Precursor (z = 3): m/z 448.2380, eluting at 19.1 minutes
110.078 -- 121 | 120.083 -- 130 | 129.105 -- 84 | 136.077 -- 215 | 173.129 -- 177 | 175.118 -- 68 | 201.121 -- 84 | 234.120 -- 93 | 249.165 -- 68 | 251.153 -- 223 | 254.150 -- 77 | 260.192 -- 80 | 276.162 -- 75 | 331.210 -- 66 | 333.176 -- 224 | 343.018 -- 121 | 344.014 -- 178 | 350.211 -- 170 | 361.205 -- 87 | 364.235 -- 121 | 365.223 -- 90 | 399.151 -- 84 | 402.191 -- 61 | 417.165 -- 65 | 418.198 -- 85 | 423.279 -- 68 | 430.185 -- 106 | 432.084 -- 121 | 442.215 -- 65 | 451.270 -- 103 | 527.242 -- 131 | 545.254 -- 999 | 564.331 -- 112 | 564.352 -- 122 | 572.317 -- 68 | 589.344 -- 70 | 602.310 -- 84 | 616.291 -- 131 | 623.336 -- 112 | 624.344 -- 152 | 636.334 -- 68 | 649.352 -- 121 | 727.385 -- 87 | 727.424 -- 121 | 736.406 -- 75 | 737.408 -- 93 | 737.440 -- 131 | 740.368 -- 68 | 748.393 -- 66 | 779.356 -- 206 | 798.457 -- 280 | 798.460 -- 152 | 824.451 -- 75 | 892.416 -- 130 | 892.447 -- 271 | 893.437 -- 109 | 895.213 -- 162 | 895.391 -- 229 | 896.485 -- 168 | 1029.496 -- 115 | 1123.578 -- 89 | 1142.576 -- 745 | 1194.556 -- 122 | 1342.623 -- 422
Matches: {"SLIHIYAPDGEK": "99%"}
Theoretical neutral mass: 1341.6929 Da | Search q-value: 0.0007
Assigned peaks:
110.078 -- 121 = unknown | 120.083 -- 130 = unknown | 129.105 -- 84 = unknown | 136.077 -- 215 = Y immonium | 173.129 -- 177 = a2 | 175.118 -- 68 = unknown | 201.121 -- 84 = b2 | 234.120 -- 93 = unknown | 249.165 -- 68 = unknown | 251.153 -- 223 = unknown | 254.150 -- 77 = unknown | 260.192 -- 80 = unknown | 276.162 -- 75 = unknown | 331.210 -- 66 = unknown | 333.176 -- 224 = y3 | 343.018 -- 121 = unknown | 344.014 -- 178 = unknown | 350.211 -- 170 = unknown | 361.205 -- 87 = unknown | 364.235 -- 121 = int. LIH | 365.223 -- 90 = unknown | 399.151 -- 84 = int. PDGE | 402.191 -- 61 = unknown | 417.165 -- 65 = unknown | 418.198 -- 85 = unknown | 423.279 -- 68 = unknown | 430.185 -- 106 = y4-H2O | 432.084 -- 121 = unknown | 442.215 -- 65 = unknown | 451.270 -- 103 = b4 | 527.242 -- 131 = y5-H2O | 545.254 -- 999 = y5 | 564.331 -- 112 = unknown | 564.352 -- 122 = b5 | 572.317 -- 68 = unknown | 589.344 -- 70 = unknown | 602.310 -- 84 = unknown | 616.291 -- 131 = y6 | 623.336 -- 112 = unknown | 624.344 -- 152 = unknown | 636.334 -- 68 = unknown | 649.352 -- 121 = unknown | 727.385 -- 87 = unknown | 727.424 -- 121 = b6 | 736.406 -- 75 = unknown | 737.408 -- 93 = unknown | 737.440 -- 131 = unknown | 740.368 -- 68 = unknown | 748.393 -- 66 = unknown | 779.356 -- 206 = y7 | 798.457 -- 280 = b7 | 798.460 -- 152 = unknown | 824.451 -- 75 = unknown | 892.416 -- 130 = unknown | 892.447 -- 271 = y8 | 893.437 -- 109 = unknown | 895.213 -- 162 = unknown | 895.391 -- 229 = unknown | 896.485 -- 168 = unknown | 1029.496 -- 115 = y9 | 1123.578 -- 89 = unknown | 1142.576 -- 745 = y10 | 1194.556 -- 122 = unknown | 1342.623 -- 422 = unknown

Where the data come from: The sample derives from Taenia hydatigena. The study compares the proteomes of two parts of the larval cyst (Cysticercus tenuicollis) of the canine tapeworm Taenia hydatigena: the scolex (CS) and the cyst without the scolex (CWS). The cysts were collected from the mesentery of slaughtered sheep and profiled by label-free LC-MS/MS, with selected proteins validated by Western blotting. Enzyme: trypsin. The mass spectrometer used for acquisition was TripleTOF 5600.